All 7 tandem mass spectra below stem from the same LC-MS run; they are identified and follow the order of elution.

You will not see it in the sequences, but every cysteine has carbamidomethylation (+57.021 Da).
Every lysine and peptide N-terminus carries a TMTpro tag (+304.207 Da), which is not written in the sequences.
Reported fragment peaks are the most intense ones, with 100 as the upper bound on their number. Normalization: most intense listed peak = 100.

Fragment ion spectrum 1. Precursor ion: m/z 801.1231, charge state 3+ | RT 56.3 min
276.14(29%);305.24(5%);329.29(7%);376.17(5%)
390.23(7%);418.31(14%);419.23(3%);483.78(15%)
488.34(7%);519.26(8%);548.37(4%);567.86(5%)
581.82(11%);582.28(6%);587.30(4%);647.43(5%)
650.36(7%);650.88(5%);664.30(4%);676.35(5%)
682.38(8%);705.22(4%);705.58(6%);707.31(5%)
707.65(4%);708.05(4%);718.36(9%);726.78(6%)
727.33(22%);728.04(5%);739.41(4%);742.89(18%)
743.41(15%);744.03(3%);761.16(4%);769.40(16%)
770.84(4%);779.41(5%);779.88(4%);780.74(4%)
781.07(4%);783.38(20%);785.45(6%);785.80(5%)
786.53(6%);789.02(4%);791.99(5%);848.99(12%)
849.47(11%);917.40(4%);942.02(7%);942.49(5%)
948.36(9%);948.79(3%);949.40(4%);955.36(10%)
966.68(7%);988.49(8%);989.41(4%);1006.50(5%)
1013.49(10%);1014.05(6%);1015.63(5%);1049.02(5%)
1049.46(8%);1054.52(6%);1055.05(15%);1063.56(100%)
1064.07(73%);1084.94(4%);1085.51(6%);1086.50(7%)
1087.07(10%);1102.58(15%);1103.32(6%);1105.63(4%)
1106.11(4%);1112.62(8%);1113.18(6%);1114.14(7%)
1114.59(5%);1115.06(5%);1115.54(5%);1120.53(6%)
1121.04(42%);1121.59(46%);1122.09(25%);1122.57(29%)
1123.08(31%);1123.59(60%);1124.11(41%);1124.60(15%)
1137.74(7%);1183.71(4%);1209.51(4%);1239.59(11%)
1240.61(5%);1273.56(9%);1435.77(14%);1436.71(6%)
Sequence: ATGKPVHNAIVWQDTR
Estimated confidence: near certain, 99%
Alternative assignments: none close
Bonds covered: 10 of 15; Order not fixed by the main ion series: T2-K4, P5-V6, I10-V11, Q13-D14
Matched peaks: 1063.56 (b14(2+)), 276.14 (y2), 742.89 (b9(2+)), 1102.58 (y9), 1055.05 (b14-17(2+) or b14-18(2+)), 483.78 (b4(2+)), 1435.77 (y12), 848.99 (b11(2+)), 1239.59 (y10), 581.82 (b6(2+)), 1013.49 (y15(2+)), 718.36 (y12(2+)), 988.49 (y8), 519.26 (y4), 942.02 (b12(2+)), 966.68 (b4), 1114.14 (b15(2+)), 1436.71 (y12 13C), 376.17 (b1), 1240.61 (y10 13C), 917.40 (y7), 989.41 (y8 13C)

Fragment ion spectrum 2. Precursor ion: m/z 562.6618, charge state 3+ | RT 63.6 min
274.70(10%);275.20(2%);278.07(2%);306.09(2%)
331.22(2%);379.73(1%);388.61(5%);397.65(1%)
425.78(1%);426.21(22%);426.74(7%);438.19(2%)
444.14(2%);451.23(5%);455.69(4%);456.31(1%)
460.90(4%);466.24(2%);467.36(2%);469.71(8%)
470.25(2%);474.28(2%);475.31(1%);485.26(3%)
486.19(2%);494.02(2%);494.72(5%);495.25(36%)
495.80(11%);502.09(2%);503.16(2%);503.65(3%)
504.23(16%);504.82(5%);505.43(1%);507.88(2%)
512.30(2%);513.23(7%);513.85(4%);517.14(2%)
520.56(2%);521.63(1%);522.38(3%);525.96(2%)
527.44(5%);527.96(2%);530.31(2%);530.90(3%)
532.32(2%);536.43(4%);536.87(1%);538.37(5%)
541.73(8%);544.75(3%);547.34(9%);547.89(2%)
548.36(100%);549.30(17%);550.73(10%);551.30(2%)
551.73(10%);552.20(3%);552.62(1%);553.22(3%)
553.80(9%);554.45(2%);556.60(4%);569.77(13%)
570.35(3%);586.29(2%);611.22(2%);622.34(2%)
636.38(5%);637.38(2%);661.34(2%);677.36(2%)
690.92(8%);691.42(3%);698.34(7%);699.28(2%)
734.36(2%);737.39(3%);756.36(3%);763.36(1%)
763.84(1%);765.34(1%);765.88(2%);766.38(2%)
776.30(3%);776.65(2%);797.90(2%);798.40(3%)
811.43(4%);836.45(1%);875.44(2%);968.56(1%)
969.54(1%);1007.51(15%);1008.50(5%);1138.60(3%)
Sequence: MTVTGGSSLPK
Estimated confidence: near certain, 98%
Alternative assignments: none close
Bonds covered: 7 of 10; Order not fixed by the main ion series: M1-V3
Matched peaks: 548.36 (y2), 426.21 (b6(2+)), 549.30 (y2 13C), 504.23 (b8-18(2+)), 1007.51 (b8-18), 569.77 (b9(2+)), 274.70 (y2(2+)), 469.71 (b7(2+)), 513.23 (b8(2+)), 636.38 (b3), 1008.50 (b8-18 13C), 451.23 (y1), 1138.60 (b9), 737.39 (b4), 637.38 (b3 13C)

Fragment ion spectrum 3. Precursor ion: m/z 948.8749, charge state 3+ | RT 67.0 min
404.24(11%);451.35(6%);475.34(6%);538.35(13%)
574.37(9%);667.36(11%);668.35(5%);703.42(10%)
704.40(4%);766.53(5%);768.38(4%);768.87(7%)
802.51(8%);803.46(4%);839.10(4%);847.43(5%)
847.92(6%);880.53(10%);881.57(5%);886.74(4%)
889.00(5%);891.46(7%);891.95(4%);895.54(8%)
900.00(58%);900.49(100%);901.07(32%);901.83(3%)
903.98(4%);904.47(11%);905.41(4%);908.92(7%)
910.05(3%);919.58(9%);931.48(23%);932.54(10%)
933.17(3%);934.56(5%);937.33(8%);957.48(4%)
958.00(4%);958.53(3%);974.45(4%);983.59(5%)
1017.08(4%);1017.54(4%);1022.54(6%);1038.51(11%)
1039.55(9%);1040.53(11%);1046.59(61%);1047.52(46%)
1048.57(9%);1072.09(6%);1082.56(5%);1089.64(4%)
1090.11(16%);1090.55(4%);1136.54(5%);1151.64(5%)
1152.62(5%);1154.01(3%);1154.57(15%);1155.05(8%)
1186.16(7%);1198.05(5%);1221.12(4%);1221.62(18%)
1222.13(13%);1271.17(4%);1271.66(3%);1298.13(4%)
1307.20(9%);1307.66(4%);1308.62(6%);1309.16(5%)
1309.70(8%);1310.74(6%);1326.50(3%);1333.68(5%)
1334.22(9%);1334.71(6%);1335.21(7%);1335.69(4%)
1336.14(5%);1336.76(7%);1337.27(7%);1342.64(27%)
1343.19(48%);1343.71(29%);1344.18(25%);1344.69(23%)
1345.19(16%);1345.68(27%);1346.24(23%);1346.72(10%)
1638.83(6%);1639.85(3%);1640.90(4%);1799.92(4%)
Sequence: VAVEVEDGKGTLSANVESK
Estimated confidence: near certain, 99%
Alternative assignments: none close
Bonds covered: 15 of 18; Order not fixed by the main ion series: G8-K9, G10-T11, S13-A14
Matched peaks: 900.49 (y12(2+)), 1046.59 (b7), 1047.52 (b7 13C), 931.48 (b6), 1221.62 (y18(2+)), 1090.11 (b16(2+)), 1154.57 (b17(2+)), 538.35 (y2), 1040.53 (b15(2+)), 404.24 (b1), 904.47 (b12(2+)), 1038.51 (y7), 667.36 (y3), 932.54 (b6 13C), 880.53 (y5), 703.42 (b4), 1039.55 (y7 13C), 574.37 (b3), 802.51 (b5), 1309.70 (y10), 451.35 (y1), 1310.74 (y10 13C), 475.34 (b2), 1151.64 (y8), 766.53 (y4), 881.57 (y5 13C), 668.35 (y3 13C), 847.43 (b11(2+)), 704.40 (b4 13C), 957.48 (y13(2+)), 803.46 (b5 13C), 768.38 (b9(2+))

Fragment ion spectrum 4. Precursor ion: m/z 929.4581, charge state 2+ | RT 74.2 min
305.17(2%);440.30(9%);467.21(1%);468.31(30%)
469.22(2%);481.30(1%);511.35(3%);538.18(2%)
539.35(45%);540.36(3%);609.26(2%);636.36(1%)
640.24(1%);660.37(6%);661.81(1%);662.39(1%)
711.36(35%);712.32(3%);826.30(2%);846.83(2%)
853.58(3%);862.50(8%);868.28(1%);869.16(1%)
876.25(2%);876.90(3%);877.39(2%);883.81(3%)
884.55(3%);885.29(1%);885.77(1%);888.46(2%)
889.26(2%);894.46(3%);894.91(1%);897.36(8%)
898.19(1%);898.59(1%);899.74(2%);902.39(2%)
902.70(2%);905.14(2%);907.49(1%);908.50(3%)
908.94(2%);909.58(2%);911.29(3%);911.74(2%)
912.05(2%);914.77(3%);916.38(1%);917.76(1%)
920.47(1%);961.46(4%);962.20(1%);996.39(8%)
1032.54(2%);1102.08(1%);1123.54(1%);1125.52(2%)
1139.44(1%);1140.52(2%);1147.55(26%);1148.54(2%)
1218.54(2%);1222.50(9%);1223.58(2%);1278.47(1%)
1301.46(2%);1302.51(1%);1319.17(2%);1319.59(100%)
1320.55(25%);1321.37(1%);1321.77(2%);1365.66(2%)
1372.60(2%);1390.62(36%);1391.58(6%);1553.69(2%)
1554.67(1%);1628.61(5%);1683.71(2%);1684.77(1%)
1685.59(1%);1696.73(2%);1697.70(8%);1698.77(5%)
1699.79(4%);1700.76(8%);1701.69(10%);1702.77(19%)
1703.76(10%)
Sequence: YAPPEVADAFCASR
Estimated confidence: near certain, 99%
Alternative assignments: none close
Bonds covered: 11 of 13; Order not fixed by the main ion series: C11-S13
Matched peaks: 1319.59 (y12), 539.35 (b2), 1390.62 (y13), 711.36 (y6), 468.31 (b1), 1147.55 (b8), 1320.55 (y12 13C), 1222.50 (y11), 440.30 (a1), 996.39 (y9), 862.50 (b5), 897.36 (y8), 1391.58 (y13 13C), 660.37 (y12(2+)), 961.46 (b6), 712.32 (y6 13C), 511.35 (a2), 540.36 (b2 13C), 826.30 (y7), 1683.71 (b13), 1125.52 (y10), 1365.66 (b10), 1148.54 (b8 13C), 469.22 (b1 13C), 1218.54 (b9), 1223.58 (y11 13C), 1684.77 (b13 13C), 898.19 (y8 13C)

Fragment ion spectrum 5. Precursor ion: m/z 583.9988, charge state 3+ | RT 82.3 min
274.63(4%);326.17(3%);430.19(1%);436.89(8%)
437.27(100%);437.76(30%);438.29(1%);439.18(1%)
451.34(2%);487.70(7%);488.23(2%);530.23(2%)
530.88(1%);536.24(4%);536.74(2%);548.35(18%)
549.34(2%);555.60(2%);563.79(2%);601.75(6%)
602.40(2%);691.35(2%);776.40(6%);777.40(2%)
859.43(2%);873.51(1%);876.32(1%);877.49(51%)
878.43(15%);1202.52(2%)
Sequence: LDGTWPPMPK
Estimated confidence: near certain, 99%
Alternative assignments: none close
Bonds covered: 6 of 9; Order not fixed by the main ion series: L1-T4
Matched peaks: 437.27 (y5(2+)), 877.49 (b5), 548.35 (y2), 878.43 (b5 13C), 487.70 (b6(2+)), 776.40 (y4), 601.75 (b8(2+)), 274.63 (y2(2+)), 536.24 (b7(2+)), 530.23 (y6(2+)), 859.43 (b5-18), 691.35 (b4), 549.34 (y2 13C), 451.34 (y1), 777.40 (y4 13C), 873.51 (y5)

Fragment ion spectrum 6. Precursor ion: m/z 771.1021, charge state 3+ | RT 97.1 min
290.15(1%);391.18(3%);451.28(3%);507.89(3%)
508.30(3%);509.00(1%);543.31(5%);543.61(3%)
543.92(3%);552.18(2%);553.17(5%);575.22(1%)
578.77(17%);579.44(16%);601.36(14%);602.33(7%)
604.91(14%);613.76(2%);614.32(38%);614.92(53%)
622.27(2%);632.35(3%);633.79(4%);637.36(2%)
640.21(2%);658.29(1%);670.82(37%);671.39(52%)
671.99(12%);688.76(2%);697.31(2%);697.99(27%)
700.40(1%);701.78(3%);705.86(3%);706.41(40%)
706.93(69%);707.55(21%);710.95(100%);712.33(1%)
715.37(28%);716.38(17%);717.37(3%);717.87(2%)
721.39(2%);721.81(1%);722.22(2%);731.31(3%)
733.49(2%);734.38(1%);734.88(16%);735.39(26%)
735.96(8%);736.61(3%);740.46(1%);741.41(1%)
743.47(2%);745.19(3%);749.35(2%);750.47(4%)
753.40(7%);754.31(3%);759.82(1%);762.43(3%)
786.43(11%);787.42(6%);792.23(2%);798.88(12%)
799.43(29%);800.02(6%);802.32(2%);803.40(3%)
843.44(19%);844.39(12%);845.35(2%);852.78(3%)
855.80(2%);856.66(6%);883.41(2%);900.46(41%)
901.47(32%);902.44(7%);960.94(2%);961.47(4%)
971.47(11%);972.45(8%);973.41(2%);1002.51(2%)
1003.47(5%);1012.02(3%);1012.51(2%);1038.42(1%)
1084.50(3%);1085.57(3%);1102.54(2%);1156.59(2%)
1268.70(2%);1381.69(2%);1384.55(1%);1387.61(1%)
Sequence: VIDPTLAAAALAGGANPLTDR
Estimated confidence: near certain, 98%
Alternative assignments: none close
Bonds covered: 11 of 20; Order not fixed by the main ion series: V1-D3, P4-A8, P17-L18, T19-R21
Matched peaks: 671.39 (b11(2+)), 900.46 (y9), 706.41 (b12(2+)), 799.43 (b15(2+)), 715.37 (y6), 735.39 (b13(2+)), 843.44 (y8), 578.77 (y12(2+) or b9(2+)), 716.38 (y6 13C), 604.91 (y13-18(2+)), 601.36 (y5), 844.39 (y8 13C), 786.43 (y7), 971.47 (y10), 972.45 (y10 13C), 602.33 (y5 13C), 787.42 (y7 13C), 391.18 (y3), 1085.57 (b8), 1084.50 (y11), 632.35 (b3), 1156.59 (b9), 613.76 (y13(2+))

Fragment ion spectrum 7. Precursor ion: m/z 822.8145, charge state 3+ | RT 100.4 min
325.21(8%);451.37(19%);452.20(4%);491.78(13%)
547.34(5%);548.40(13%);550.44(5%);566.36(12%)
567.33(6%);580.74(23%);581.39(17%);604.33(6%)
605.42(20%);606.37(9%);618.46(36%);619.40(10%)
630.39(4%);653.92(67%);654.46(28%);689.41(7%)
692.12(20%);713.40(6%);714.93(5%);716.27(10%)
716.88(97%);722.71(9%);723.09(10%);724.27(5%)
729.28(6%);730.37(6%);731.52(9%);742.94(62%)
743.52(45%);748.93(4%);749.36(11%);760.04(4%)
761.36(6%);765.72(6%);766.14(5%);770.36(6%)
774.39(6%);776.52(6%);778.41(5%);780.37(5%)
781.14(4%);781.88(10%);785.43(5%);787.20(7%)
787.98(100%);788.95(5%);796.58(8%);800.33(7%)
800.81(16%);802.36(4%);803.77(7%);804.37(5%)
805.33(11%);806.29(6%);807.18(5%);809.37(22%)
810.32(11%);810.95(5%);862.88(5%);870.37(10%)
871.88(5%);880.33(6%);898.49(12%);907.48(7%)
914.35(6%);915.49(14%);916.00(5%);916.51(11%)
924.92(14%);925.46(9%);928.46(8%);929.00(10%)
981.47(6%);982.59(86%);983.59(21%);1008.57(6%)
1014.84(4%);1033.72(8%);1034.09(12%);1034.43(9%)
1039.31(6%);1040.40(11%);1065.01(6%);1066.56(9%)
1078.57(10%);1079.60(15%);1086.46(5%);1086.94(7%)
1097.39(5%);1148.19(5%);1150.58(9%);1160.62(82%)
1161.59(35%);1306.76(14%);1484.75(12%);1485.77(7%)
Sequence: SLLPPGLPQVPGVEVEVIYR
Estimated confidence: near certain, 99%
Alternative assignments: none close
Bonds covered: 10 of 19; Order not fixed by the main ion series: S1-L2, P4-L7, P11-V13, V15-E16, I18-R20
Matched peaks: 982.59 (b7), 1160.62 (y10), 653.92 (b10(2+)), 742.94 (y13(2+)), 618.46 (b3), 1161.59 (y10 13C), 580.74 (y10(2+)), 983.59 (b7 13C), 451.37 (y3), 1079.60 (b8), 1306.76 (b10), 924.92 (y17(2+)), 491.78 (b7(2+)), 1484.75 (y13), 619.40 (b3 13C), 1485.77 (y13 13C), 907.48 (y7), 981.47 (y18(2+)), 1008.57 (b17(2+)), 761.36 (y6-17), 550.44 (y4), 778.41 (y6), 630.39 (y11(2+)), 452.20 (y3 13C)

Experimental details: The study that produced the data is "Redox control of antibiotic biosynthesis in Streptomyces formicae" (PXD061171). Species sampled: Streptomyces formicae. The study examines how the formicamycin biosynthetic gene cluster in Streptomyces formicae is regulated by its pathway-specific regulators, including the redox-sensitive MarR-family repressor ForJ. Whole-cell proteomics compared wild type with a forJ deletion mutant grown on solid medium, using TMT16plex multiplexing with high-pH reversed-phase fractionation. Conditions of this sample: material: whole-cell biomass; medium: SFM agar; time: 5 days growth. For digestion, trypsin was used. MS/MS on Orbitrap Eclipse, fragmentation by CID. Fragment m/z values are accurate only to about 0.5.